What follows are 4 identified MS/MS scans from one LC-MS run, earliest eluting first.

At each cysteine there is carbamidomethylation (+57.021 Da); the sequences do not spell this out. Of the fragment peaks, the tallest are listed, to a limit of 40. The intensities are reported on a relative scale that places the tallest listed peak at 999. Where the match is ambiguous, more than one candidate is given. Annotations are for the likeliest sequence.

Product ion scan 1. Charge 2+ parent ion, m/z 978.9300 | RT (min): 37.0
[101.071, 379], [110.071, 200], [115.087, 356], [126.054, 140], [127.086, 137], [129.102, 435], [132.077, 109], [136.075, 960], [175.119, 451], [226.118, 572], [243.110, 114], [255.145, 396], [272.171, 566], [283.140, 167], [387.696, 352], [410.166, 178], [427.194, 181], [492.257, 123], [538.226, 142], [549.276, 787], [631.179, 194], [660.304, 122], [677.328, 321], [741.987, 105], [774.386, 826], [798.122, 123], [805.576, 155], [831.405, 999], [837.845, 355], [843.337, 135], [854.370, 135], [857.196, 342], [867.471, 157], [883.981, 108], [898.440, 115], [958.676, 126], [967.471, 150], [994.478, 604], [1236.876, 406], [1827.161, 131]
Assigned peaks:
y1 +R: 175.12
y2 +P: 272.17
y4 +GY: 492.26
y5 +G: 549.28
y6 +Q: 677.33
y7 +P: 774.39
y8 +G: 831.41
y9 +Y: 994.48
y2-NH3: 255.15
y6-NH3: 660.30
int(PQ): 226.12
int(QGG): 243.11
int(GPQ): 283.14
immonium Q: 101.07
immonium Y: 136.08
Sequences that fit:
* MGSYGPQGGQYGPQGGYPR: 0.90
Elemental formula: C85H121N25O27S; Theoretical neutral mass: 1955.8584 Da; From protein: AT-rich interactive domain-containing protein 1A (ARID1A, O14497); Protein positions: 793-811

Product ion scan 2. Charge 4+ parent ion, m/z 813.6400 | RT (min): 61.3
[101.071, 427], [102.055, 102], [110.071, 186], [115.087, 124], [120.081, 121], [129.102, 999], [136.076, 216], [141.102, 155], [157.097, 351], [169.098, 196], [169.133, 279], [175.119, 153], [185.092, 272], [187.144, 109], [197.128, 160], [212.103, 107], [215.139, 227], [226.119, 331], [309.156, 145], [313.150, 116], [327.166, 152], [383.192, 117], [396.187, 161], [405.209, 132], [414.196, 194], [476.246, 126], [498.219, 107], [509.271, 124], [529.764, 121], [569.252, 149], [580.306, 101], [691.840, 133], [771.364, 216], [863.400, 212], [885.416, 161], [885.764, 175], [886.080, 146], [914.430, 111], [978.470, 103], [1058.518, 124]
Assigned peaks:
y4: 405.21
y5 +A: 476.25
y10: 1058.52
y10++: 529.76
y15++: 771.36
y17++ +PS: 863.40
y26+++: 885.42
b2 +SP: 185.09
b3 +Q: 313.15
b4 +T: 414.20
b4-H2O: 396.19
b5-H2O: 509.27
b6-H2O: 580.31
a2: 157.10
int(PQT-H2O): 309.16
int(PQT): 327.17
int(PVGE): 383.19
int(PVGED): 498.22
int(PVGEDA): 569.25
immonium Q: 101.07
immonium E: 102.06
Sequences that fit:
* SPQTLAPVGEDAMKTPSPAAEDAREPEAKGNS: 0.90
Elemental formula: C135H219N39O52S; Theoretical neutral mass: 3250.5412 Da; From protein: Symplekin (SYMPK, Q92797); Protein positions: 1243-1274

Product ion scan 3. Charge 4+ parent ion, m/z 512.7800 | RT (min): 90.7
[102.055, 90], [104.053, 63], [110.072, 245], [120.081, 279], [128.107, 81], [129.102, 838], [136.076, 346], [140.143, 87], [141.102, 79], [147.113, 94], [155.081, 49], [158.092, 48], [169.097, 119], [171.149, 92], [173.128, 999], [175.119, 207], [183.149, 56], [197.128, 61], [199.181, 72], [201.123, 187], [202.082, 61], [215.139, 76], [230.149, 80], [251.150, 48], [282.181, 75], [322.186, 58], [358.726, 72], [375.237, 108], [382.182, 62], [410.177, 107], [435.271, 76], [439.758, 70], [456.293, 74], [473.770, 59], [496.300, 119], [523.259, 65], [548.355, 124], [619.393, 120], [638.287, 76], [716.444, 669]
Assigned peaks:
y1 +R: 175.12
y2 +F: 322.19
y3 +I: 435.27
y4 +I: 548.36
y5 +A: 619.39
y6 +P: 716.44
y6++: 358.73
y7+++ +K: 282.18
b2 +SL: 201.12
y1-NH3: 158.09
a2: 173.13
int(PA-CO): 141.10
int(PA): 169.10
int(SN): 202.08
int(TK): 230.15
int(HI): 251.15
int(SNAH): 410.18
immonium H: 110.07
immonium F: 120.08
immonium Y: 136.08
Sequences that fit:
* SLSNAHIDYTTKPAIIFR as its M+1 isotope: 0.90
Elemental formula: C93H147N25O27; Theoretical neutral mass: 2046.0898 Da; From protein: Host cell factor 1 (HCFC1, P51610); Protein positions: 1965-1982

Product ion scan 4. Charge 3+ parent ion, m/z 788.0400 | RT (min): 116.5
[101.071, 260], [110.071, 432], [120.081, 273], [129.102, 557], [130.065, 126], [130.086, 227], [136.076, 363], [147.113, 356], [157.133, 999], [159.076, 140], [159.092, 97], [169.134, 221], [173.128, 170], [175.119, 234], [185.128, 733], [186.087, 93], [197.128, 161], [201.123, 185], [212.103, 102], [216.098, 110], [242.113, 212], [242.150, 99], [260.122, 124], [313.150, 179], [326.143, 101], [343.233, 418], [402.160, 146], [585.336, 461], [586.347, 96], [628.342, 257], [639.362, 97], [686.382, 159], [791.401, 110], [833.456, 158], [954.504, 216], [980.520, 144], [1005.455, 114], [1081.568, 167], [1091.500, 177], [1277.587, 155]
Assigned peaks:
y1 +K: 147.11
y3 +PV: 343.23
y10: 1091.50
y11 +W: 1277.59
b2 +AL: 185.13
y1-H2O: 129.10
y1-NH3: 130.09
a2: 157.13
int(PV-CO): 169.13
int(VT-CO): 173.13
int(PV): 197.13
int(VT): 201.12
int(SQ): 216.10
int(SQP): 313.15
int(GESQ): 402.16
immonium Q: 101.07
immonium H: 110.07
immonium Y: 136.08
immonium W: 159.09
Sequences that fit:
* ALVTDN[Deamidated]AVYHWSMEGESQPVK: 0.85
Elemental formula: C104H156N26O35S; Theoretical neutral mass: 2361.0947 Da; From protein: Clathrin heavy chain 1 (CLTC, Q00610); Protein positions: 120-140

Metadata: Material from Homo sapiens was analysed. Nuclear protein extracts of untreated PBMCs, split into four fractions, digested and analysed by LC-MS/MS on a Q Exactive high-resolution mass spectrometer. How were the ions fragmented? By HCD.